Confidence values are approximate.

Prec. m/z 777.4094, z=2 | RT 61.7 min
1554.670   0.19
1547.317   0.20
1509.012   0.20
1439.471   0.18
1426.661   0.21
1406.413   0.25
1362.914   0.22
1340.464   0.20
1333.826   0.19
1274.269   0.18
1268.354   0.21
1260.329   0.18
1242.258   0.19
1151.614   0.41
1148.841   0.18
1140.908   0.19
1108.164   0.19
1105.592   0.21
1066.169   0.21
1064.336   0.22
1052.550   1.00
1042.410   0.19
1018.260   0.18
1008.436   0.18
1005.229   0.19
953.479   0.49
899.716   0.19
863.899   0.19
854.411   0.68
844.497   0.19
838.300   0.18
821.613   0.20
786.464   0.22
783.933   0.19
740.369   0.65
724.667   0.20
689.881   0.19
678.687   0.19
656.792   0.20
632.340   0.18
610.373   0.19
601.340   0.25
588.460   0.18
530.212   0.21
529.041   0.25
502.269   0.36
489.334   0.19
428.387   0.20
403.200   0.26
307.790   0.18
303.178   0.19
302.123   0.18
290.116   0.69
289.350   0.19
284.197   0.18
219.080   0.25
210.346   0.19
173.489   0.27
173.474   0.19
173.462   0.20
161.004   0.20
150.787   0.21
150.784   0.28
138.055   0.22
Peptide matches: {"AM(+15.99)ALVVVNGPGPEQR": 0.99}
PTMs: oxidation on M2
Calculated monoisotopic mass: 1552.8032 Da
Precursor error: +0.7 ppm
Share of listed intensity explained: 34%
Cleavages seen: 8 of 14
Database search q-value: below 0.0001
Taxon: Chlamydomonas reinhardtii
Neutral mass: 1552.804 Da
Order not shown by the fragments: A1-M2, G9-E13, Q14-R15
Peak identities: {"y2": 303.18, "y7": 740.37, "y8": 854.41, "y9": 953.48, "y10": 1052.55, "y11": 1151.61, "b2": 219.08, "b3": 290.12, "b4": 403.20, "b5": 502.27, "b6": 601.34, "ALV internal": 284.20}

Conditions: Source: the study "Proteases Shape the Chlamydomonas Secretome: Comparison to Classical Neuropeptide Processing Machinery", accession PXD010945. The sample was taken from Chlamydomonas reinhardtii. The sample: material: soluble secretome of mating gametes; extract: SDS-PAGE gel slice, tryptic digest. Proteolytic enzyme: trypsin. Which instrument? Orbitrap Fusion.